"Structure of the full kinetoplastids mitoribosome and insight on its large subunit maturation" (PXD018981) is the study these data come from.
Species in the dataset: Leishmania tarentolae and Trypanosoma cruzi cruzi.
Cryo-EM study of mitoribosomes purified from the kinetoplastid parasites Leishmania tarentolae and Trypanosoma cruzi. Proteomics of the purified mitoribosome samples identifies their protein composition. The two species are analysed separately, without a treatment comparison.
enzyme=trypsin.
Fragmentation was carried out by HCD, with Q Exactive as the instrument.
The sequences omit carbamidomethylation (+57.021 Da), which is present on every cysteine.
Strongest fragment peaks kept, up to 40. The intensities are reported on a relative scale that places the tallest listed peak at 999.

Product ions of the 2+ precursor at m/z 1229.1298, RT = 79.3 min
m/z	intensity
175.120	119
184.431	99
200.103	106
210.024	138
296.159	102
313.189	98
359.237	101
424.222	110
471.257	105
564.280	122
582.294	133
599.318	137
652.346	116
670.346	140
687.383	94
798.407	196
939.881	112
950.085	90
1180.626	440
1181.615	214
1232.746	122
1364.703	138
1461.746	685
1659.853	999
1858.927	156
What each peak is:
ion	m/z
y1+ +R	175.120
y3+ +LA	359.237
y10+	1180.626
y12+ +PS	1364.703
y13+ +P	1461.746
y15+ +PT	1659.853
y17+ +AQ	1858.927
b2+ +QA	200.103
b3+ +L	313.189
b6+ +QSA	599.318
b7+ +A	670.346
b8+ +Q	798.407
b3-NH3+	296.159
b4-NH3+	424.222
b6-NH3+	582.294
b7-H2O+	652.346
Possible identities: {"QALQSAAQPTPPSPPQQQQDLAR": 0.90}
PTMs: none | Elemental formula: C104H169N33O36 | Theoretical neutral mass: 2456.2408 Da | Precursor mass error: +1.7 ppm | Cleavages seen: 10 of 22 | Source protein: Uncharacterized protein (LtaPh_0304900, A0A640KCT2) | Protein's organism: Leishmania tarentolae